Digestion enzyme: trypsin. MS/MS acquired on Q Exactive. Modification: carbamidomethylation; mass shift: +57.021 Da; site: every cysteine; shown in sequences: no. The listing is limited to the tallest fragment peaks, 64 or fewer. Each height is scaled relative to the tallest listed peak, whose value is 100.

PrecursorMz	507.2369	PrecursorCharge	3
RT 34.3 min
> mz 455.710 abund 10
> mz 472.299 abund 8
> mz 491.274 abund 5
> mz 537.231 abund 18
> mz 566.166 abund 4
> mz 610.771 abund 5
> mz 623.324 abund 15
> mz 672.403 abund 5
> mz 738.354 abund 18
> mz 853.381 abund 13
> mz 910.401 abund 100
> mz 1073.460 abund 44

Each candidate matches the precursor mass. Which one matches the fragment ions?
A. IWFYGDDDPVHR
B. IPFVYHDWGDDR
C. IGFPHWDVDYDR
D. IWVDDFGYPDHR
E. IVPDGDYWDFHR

A, sequence IWFYGDDDPVHR. Compare the matched b and y ions: 8 for A, 0 for B, 0 for C, 1 for D and 0 for E.

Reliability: very high, 99%
Assigned peaks:
455.710 → y8^2
491.274 → y4-NH3
537.231 → y9^2
610.771 → y10^2
623.324 → y5
738.354 → y6
853.381 → y7
910.401 → y8
1073.460 → y9